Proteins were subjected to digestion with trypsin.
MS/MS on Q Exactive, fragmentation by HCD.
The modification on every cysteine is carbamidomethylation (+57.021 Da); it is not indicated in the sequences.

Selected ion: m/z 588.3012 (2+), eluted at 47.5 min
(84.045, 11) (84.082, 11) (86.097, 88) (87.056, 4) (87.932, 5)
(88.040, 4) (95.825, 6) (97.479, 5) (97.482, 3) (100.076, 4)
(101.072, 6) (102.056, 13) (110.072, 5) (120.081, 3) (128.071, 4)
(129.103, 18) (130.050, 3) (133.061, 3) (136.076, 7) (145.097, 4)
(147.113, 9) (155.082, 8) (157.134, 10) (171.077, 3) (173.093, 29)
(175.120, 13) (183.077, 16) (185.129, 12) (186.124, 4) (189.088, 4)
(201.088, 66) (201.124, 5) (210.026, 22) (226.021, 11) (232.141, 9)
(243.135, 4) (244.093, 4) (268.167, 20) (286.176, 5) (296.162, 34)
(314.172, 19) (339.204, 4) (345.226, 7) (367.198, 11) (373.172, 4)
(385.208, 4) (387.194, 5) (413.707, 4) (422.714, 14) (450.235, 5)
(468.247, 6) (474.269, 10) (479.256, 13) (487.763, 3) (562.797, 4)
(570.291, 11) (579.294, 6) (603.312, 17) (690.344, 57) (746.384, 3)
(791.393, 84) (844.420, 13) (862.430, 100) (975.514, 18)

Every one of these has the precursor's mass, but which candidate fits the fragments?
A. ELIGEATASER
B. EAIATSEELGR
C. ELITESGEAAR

B, which is EAIATSEELGR. Count of matched b and y ions: 2 for A, 12 for B and 2 for C.

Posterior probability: 0.99
Annotated peaks:
* 84.045 = immonium E-H2O
* 86.097 = immonium L/I
* 102.056 = a1
* 157.134 = int AI-CO
* 171.077 = int TS-H2O
* 173.093 = a2
* 175.120 = y1
* 183.077 = b2-H2O
* 185.129 = int AI
* 189.088 = int TS
* 201.088 = b2
* 232.141 = y2
* 243.135 = int EL
* 286.176 = a3
* 296.162 = b3-H2O
* 314.172 = b3
* 345.226 = y3
* 367.198 = b4-H2O
* 385.208 = b4
* 387.194 = y7-H2O²⁺
* 422.714 = y8-H2O²⁺
* 468.247 = b5-H2O
* 474.269 = y4
* 479.256 = y9-H2O²⁺
* 579.294 = precursor-H2O²⁺
* 603.312 = y5
* 690.344 = y6
* 791.393 = y7
* 844.420 = y8-H2O
* 862.430 = y8
* 975.514 = y9